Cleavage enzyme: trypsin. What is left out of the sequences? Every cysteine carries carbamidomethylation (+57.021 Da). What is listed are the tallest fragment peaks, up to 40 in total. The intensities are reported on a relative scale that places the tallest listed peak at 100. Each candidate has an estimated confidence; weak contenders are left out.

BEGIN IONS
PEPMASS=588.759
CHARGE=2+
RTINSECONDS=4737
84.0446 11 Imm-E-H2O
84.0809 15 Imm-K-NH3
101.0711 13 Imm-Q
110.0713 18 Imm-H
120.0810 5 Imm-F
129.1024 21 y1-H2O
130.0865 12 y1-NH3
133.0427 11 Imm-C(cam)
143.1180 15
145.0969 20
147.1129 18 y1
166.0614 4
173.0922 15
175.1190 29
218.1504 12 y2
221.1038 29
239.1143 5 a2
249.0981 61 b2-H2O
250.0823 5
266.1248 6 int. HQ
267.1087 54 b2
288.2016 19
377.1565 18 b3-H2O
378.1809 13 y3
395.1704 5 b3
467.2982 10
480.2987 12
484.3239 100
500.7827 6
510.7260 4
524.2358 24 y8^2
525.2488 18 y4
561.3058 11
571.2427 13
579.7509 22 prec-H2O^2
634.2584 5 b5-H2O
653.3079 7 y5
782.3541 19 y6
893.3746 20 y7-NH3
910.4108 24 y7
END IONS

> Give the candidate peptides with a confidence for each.
EHQEQFCAK
Confidence: confident

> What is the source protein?
Alcohol dehydrogenase (BB406_06325, A0AAE5NZU7, Helicobacter pylori), residues 103 to 111 (not unique: other genes encoding it, 26).

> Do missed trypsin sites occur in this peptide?
No.

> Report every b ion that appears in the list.
b2 and b3.